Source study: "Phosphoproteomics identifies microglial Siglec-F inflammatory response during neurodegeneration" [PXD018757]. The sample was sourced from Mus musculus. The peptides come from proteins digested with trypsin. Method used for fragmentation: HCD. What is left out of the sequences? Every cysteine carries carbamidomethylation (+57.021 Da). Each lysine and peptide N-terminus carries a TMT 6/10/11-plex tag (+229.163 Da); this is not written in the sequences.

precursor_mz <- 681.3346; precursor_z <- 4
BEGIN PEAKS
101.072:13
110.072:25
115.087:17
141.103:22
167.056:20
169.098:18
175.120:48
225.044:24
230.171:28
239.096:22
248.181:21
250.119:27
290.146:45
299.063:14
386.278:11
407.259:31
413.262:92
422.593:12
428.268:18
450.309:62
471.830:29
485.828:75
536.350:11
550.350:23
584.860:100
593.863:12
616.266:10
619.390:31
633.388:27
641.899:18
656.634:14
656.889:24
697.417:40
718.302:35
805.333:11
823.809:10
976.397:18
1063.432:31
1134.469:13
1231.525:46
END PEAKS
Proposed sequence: KLAAGAES(+79.97)PQPASGNSPSEDDR
Conf.: 0.99
Modified residues: phosphorylation on S8; Molecular formula: C104[13C]8H183N30[15N]2O44P; Calculated mass: 2721.3013 Da; Precursor error: +2.9 ppm; Explained intensity: 59%; From protein: Protein kinase C epsilon type (Prkce, P16054); Position in protein: 322-343; Species: Mus musculus; Neutral mass: 2721.309 Da
Explained peaks:
BEGIN PEAKS
101.072:13 <imm(Q)>
110.072:25 <none>
115.087:17 <none>
141.103:22 <internal-PA-CO>
167.056:20 <none>
169.098:18 <internal-PA>
175.120:48 <y1>
225.044:24 <none>
230.171:28 <cleaved tag>
239.096:22 <none>
248.181:21 <none>
250.119:27 <none>
290.146:45 <y2>
299.063:14 <none>
386.278:11 <b3^2+>
407.259:31 <none>
413.262:92 <none>
422.593:12 <none>
428.268:18 <none>
450.309:62 <b5^2+>
471.830:29 <none>
485.828:75 <b6^2+>
536.350:11 <none>
550.350:23 <b7^2+>
584.860:100 <b8-H3PO4^2+>
593.863:12 <none>
616.266:10 <y12^2+>
619.390:31 <none>
633.388:27 <b9-H3PO4^2+>
641.899:18 <none>
656.634:14 <none>
656.889:24 <none>
697.417:40 <b10-H3PO4^2+>
718.302:35 <y6>
805.333:11 <y7>
823.809:10 <none>
976.397:18 <y9>
1063.432:31 <y10>
1134.469:13 <y11>
1231.525:46 <y12>
END PEAKS